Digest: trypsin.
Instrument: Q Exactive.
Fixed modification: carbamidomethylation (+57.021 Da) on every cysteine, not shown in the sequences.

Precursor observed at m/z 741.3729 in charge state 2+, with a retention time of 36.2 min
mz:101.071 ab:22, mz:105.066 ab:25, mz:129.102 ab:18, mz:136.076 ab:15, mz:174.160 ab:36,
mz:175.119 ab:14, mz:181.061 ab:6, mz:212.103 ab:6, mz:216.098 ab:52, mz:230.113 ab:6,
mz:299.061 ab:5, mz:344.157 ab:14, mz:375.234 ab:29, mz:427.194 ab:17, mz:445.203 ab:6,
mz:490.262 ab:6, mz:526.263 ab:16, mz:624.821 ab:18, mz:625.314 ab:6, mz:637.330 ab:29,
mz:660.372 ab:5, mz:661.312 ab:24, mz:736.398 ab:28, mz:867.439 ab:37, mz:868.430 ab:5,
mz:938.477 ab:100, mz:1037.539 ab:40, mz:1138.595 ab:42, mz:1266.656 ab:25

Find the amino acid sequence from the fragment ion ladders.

The 2+ precursor at m/z 741.3729 corresponds to a neutral mass of 1480.731 Da.

Start at 19.018 (water plus a proton) and follow the y series from the C-terminus:
y1 175.119: +156.101 = R
y3 375.234: +200.115 = possibly L/I + S, or T + V
y4 490.262: +115.028 = D
y5 637.330: +147.068 = F
y6 736.398: +99.068 = V
y7 867.439: +131.041 = M
y8 938.477: +71.038 = A
y9 1037.539: +99.062 = V
y10 1138.595: +101.056 = T
y11 1266.656: +128.061 = Q
Last y ion to MH+: 215.08 = possibly N + T, or Q + S

b ions read from the N-terminal end; the starting point is a proton (1.007):
b2 216.098: +215.091 = possibly N + T, or Q + S
b3 344.157: +128.059 = Q
b4 445.203: +101.046 = T

The steps fix (215.091 Da)QTVAMVFD(200.115 Da)R, where a mass stands for residues that they leave open.

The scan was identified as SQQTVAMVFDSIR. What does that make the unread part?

215.091 = SQ (calculated 215.091)
200.115 = SI (calculated 200.116)
Total: 1480.734 Da calculated, 1480.731 Da from the precursor.

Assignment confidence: 99%
Labelled peaks: y8 = 938.477; b2 = 216.098; y10 = 1138.595; y9 = 1037.539; y7 = 867.439; y3 = 375.234; y5 = 637.330; y6 = 736.398; y11 = 1266.656; Imm-Q = 101.071; y11-H2O++ = 624.821; b4-H2O = 427.194; b5-H2O = 526.263; b3 = 344.157; y1 = 175.119; QT internal = 230.113; y11-NH3++ = 625.314; b4 = 445.203; QT-H2O internal = 212.103; y4 = 490.262